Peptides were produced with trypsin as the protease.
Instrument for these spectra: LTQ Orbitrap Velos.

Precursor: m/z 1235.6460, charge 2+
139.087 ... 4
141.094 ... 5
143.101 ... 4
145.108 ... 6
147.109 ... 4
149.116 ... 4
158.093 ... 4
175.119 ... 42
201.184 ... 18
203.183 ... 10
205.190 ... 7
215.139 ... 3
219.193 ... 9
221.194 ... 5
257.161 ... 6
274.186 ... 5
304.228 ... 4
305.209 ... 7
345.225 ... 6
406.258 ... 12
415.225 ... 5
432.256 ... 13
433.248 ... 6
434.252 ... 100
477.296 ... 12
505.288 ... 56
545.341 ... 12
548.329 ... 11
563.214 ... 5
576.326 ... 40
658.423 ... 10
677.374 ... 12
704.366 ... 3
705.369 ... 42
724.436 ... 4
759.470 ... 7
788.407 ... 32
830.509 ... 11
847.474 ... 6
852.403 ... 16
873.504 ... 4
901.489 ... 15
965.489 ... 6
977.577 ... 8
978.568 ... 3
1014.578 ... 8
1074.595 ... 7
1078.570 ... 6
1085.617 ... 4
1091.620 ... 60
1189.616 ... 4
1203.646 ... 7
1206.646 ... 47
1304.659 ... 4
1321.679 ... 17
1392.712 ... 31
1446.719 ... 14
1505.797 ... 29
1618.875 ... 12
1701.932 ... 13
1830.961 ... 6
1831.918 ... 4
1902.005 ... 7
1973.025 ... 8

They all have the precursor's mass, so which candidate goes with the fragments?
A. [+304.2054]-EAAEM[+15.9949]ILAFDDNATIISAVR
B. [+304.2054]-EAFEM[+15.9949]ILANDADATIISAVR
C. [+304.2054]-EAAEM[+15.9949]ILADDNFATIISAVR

Choice C, [+304.2054]-EAAEM[+15.9949]ILADDNFATIISAVR. b and y ions matched: 19 for A, 10 for B and 22 for C.

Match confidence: very strong, 99%
Explained peaks: y1-NH3 at 158.093, y1 at 175.119, TI internal at 215.139, y2-NH3 at 257.161, y2 at 274.186, y3 at 345.225, a1 at 406.258, y4-NH3 at 415.225, y4 at 432.256, b1 at 434.252, a2 at 477.296, b2 at 505.288, y5 at 545.341, a3 at 548.329, b3 at 576.326, y6 at 658.423, a4 at 677.374, b4 at 705.369, y7 at 759.470, b5-CH4SO at 788.407, y8 at 830.509, b5 at 852.403, b6-CH4SO at 901.489, b6 at 965.489, y9 at 977.577, b7-CH4SO at 1014.578, y10-NH3 at 1074.595, b7 at 1078.570, b8-CH4SO at 1085.617, y10 at 1091.620, y11-NH3 at 1189.616, precursor-CH4SO++ at 1203.646, y11 at 1206.646, y12-NH3 at 1304.659, y12 at 1321.679, y13 at 1392.712, y14 at 1505.797, y15 at 1618.875, y17-CH4SO at 1830.961, y18-CH4SO at 1902.005, y19-CH4SO at 1973.025